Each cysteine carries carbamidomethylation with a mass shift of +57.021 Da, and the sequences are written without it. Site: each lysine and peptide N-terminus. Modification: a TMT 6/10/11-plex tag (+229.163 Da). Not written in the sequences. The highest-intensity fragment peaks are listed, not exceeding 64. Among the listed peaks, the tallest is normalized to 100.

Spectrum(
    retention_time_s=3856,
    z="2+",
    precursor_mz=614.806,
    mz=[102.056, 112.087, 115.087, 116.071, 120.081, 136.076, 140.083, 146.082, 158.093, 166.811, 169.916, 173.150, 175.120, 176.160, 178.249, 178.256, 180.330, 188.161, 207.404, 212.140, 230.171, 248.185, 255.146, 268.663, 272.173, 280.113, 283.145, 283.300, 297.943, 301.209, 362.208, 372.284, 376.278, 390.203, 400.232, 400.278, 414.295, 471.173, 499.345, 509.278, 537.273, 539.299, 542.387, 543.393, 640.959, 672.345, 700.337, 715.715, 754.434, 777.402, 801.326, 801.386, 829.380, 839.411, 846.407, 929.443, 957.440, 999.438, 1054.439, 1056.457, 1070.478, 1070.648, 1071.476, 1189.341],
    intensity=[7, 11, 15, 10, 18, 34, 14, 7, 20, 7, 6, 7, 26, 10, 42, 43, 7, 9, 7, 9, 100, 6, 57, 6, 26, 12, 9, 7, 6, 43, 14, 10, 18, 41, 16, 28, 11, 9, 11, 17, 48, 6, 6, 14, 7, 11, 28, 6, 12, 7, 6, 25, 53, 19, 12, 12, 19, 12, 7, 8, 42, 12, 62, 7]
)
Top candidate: CFYEQPR (99%)
Modified residues: only the fixed ones; Formula: C52[13C]4H82N13[15N]O15S; Share of listed intensity explained: 50%; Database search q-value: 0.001; Protein: Phospho-2-dehydro-3-deoxyheptonate aldolase (Dhaf_2517, B8FUD1)
What each peak is: {"230.17": "whole tag", "255.15": "y(2)-NH3", "829.38": "b(4)", "537.27": "b(2)", "390.20": "b(1)", "136.08": "immonium Y", "700.34": "b(3)", "272.17": "y(2)", "175.12": "y(1)", "801.39": "a(4)", "158.09": "y(1)-NH3", "957.44": "b(5)", "839.41": "y(6)", "120.08": "immonium F", "509.28": "a(2)", "400.23": "y(3)", "362.21": "a(1)", "929.44": "a(5)", "112.09": "immonium R-NH3", "672.35": "a(3)", "102.06": "immonium E"}

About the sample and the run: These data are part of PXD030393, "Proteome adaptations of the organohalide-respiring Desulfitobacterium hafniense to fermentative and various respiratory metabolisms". The sample was prepared from Desulfitobacterium hafniense DCB-2. Sample conditions: strain: DCB-2; material: cells; extract: OFF-Gel peptide fraction; fraction: 06. The protein sample was treated with trypsin for digestion. MS2 spectra: HCD, acquired on Orbitrap Fusion Lumos.